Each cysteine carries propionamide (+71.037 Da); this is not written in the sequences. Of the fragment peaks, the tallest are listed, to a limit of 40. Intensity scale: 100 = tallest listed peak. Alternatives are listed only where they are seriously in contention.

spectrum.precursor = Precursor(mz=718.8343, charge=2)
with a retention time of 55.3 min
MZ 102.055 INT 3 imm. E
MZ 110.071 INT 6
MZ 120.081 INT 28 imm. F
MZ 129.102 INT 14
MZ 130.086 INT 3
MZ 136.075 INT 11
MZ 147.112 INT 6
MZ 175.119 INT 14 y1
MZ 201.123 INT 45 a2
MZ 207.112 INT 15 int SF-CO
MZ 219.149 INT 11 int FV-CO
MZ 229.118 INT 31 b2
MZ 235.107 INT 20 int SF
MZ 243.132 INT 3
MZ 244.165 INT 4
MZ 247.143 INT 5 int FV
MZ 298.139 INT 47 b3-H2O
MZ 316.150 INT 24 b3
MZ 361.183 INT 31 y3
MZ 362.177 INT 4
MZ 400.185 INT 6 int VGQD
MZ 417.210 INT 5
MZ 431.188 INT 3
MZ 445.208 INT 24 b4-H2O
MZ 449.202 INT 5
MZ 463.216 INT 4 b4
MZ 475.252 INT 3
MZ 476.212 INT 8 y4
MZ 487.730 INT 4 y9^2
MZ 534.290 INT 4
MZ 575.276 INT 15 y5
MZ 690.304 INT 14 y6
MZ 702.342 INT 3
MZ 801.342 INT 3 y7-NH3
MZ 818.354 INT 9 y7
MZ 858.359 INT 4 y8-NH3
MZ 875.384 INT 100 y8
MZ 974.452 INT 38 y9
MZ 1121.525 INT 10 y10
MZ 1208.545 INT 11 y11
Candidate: DLSFVGQDVDGER
Conf.: confident
Matched intensity: 88%
Backbone bonds with an ion: 10 of 12
Stretches of unproven order: D1-L2, G11-E12

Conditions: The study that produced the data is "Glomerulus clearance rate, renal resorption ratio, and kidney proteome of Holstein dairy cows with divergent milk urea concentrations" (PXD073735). Sample origin: Bos taurus. Recorded for this sample: strain: German Holstein; material: kidney cortex and medulla; medium: total mixed ration, 15% crude protein. The peptides come from proteins digested with trypsin. Analysis was carried out on Q Exactive HF.